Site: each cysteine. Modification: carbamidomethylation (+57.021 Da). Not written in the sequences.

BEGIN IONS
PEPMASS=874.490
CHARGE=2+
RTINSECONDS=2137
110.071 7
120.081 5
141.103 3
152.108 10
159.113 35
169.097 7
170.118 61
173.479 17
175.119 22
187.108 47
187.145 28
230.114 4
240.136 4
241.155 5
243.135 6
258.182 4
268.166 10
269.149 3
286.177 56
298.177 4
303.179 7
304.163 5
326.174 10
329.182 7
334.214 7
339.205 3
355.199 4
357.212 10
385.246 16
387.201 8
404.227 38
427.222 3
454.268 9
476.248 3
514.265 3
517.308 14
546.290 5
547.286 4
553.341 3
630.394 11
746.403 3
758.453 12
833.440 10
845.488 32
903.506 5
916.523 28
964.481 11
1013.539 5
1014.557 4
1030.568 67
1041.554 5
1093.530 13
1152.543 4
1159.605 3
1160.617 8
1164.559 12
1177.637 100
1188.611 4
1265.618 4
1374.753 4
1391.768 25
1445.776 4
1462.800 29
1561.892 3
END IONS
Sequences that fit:
1. SVVAK(+86.04)FNASQLITQR	0.90
Formula: C77H130N22O24
Backbone bonds with an ion: 13 of 14
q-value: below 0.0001
Assignments:
1177.637,y10
1030.568,y9
286.177,b3
187.108,b2
404.227,y3
159.113,a2
845.488,y7
1462.800,y12
916.523,y8
1391.768,y11
175.119,y1
385.246,internal VAK(+86.04)
517.308,y4
758.453,y6
630.394,y5
357.212,b4
268.166,b3-H2O
1160.617,y10-NH3
387.201,y3-NH3
329.182,internal SQL
303.179,y2
169.097,b2-H2O
120.081,imm F
903.506,b8
1013.539,y9-NH3
1374.753,y11-NH3
547.286,internal AK(+86.04)FN
230.114,internal TQ
258.182,a3
339.205,b4-H2O
553.341,b5-H2O
1561.892,y13

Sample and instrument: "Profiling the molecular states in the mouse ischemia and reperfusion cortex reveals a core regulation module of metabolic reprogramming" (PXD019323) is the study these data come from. Taxonomy: Mus musculus. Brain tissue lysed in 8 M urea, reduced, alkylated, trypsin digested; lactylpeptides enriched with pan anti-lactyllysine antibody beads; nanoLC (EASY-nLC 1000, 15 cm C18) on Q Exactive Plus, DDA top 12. Digestion protease: trypsin. Spectra were recorded on Q Exactive Plus using HCD fragmentation.